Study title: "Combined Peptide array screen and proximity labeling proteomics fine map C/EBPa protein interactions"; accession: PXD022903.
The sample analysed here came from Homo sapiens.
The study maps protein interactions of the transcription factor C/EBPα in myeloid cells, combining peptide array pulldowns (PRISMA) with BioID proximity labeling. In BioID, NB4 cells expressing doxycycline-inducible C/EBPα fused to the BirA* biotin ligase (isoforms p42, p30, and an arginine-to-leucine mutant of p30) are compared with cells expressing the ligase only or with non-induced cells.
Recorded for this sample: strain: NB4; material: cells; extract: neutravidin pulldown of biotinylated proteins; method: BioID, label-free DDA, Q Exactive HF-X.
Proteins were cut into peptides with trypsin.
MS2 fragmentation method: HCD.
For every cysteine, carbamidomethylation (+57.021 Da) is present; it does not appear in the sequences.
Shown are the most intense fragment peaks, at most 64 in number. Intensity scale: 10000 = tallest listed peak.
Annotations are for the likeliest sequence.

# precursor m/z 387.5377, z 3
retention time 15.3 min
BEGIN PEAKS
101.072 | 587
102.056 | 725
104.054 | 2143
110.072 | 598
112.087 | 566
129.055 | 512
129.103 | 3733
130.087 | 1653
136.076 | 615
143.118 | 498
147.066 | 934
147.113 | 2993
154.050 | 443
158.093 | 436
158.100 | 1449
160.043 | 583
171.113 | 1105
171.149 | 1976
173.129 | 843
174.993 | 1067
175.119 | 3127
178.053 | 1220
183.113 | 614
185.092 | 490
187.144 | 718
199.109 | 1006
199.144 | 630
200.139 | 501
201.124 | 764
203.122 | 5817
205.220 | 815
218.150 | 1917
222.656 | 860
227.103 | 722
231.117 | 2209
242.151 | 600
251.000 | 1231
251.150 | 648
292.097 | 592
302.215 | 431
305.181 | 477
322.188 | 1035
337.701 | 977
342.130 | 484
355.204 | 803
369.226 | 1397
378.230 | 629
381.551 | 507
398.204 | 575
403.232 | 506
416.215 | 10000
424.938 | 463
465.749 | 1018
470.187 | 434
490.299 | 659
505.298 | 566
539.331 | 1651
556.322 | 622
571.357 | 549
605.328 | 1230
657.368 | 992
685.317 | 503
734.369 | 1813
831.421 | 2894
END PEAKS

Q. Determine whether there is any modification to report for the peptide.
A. No modifications to list.

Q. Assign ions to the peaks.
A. 101.072 immonium Q | 102.056 immonium E | 104.054 immonium M | 129.103 y1-18 | 130.087 y1-17 | 147.113 y1 | 171.149 int VV-28 | 199.109 int PE-28 | 199.144 int VV | 203.122 a2 | 227.103 int PE | 231.117 b2 | 342.130 int PED | 416.215 y7^2 | 465.749 y8^2 | 470.187 int PEDQ | 490.299 y4 | 605.328 y5 | 685.317 int PEDQSK | 734.369 y6 | 831.421 y7

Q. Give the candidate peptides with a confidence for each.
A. MVVPEDQSKK
Assignment confidence: 99%